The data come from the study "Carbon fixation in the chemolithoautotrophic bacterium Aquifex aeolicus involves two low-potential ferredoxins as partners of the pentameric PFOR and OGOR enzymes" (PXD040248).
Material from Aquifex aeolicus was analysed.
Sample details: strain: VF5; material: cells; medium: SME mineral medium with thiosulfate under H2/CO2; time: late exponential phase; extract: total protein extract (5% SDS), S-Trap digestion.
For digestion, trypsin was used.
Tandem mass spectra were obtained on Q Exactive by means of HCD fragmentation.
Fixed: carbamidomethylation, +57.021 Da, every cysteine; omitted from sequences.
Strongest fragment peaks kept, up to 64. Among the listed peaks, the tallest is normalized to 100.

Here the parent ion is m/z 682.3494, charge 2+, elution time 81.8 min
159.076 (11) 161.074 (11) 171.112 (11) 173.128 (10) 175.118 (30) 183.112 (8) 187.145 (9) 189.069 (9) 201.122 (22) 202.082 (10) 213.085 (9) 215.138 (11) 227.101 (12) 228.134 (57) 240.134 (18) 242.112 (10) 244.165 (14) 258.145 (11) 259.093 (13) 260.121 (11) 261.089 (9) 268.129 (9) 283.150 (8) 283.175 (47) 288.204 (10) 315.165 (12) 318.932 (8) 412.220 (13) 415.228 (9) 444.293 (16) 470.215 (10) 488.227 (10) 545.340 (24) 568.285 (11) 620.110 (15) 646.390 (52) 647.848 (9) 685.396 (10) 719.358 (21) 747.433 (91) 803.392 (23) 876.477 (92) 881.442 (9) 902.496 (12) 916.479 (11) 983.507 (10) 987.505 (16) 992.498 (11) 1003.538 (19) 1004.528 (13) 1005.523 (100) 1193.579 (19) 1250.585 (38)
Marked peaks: y1+ at 175.118, y2+ at 288.204, y4+ at 444.293, y5+ at 545.340, y6+ at 646.390, y7+ at 747.433, y8+ at 876.477, y9+ at 1005.523, y11+ at 1193.579, y12+ at 1250.585, b2+ at 171.112, b3+ at 228.134, y9-H2O+ at 987.505, internal-TG at 159.076, internal-GM-CO at 161.074, internal-GM at 189.069, internal-TGV-H2O at 240.134, internal-TGV at 258.145, internal-EE at 259.093, internal-ME at 261.089
Sequence: LGGMEETTTGVIR [very high]
Modified residues: none | Error: +2.1 ppm | Bond coverage: 11 of 12 | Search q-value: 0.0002 | Taxon: Aquifex aeolicus | Neutral mass: 1362.684 Da | Termini: one end was not made by the enzyme | Order not shown by the fragments: G10-V11